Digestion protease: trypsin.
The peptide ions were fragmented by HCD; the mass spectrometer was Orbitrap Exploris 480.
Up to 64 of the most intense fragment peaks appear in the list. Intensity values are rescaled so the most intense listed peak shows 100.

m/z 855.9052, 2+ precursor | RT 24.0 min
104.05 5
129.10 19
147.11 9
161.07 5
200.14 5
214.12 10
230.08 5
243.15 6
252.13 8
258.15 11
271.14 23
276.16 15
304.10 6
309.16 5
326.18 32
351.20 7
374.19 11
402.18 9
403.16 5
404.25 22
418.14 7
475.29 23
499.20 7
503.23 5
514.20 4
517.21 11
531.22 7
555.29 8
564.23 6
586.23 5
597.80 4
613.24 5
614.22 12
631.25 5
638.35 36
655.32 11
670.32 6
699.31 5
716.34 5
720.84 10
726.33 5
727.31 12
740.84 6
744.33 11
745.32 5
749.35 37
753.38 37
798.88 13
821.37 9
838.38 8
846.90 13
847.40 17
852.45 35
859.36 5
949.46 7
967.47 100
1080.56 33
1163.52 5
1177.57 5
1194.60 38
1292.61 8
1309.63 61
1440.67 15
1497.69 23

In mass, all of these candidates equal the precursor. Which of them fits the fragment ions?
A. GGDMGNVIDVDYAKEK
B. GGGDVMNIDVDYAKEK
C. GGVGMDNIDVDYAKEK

Choice C (GGVGMDNIDVDYAKEK).

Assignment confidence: very strong, 99%
Peak annotations:
mz,ion
147.11,y1 +K
276.16,y2 +E
404.25,y3 +K
475.29,y4 +A
638.35,y5 +Y
753.38,y6 +D
852.45,y7 +V
967.47,y8 +D
1080.56,y9 +I
1194.60,y10 +N
597.80,y10++
1309.63,y11 +D
655.32,y11++
1440.67,y12 +M
720.84,y12++
1497.69,y13 +G
749.35,y13++
798.88,y14++ +V
214.12,b3 +GGV
271.14,b4 +G
402.18,b5 +M
517.21,b6 +D
631.25,b7 +N
744.33,b8 +I
859.36,b9 +D
129.10,y1-H2O
258.15,y2-H2O
949.46,y8-H2O
1177.57,y10-NH3
1292.61,y11-NH3
740.84,y13-NH3++
499.20,b6-H2O
613.24,b7-H2O
614.22,b7-NH3
726.33,b8-H2O
727.31,b8-NH3
243.15,a4
374.19,a5
716.34,a8
846.90,precursor-H2O++
847.40,precursor-NH3++
200.14,internal AK
230.08,internal DN
304.10,internal GMD
403.16,internal VGMD
418.14,internal GMDN
104.05,immonium M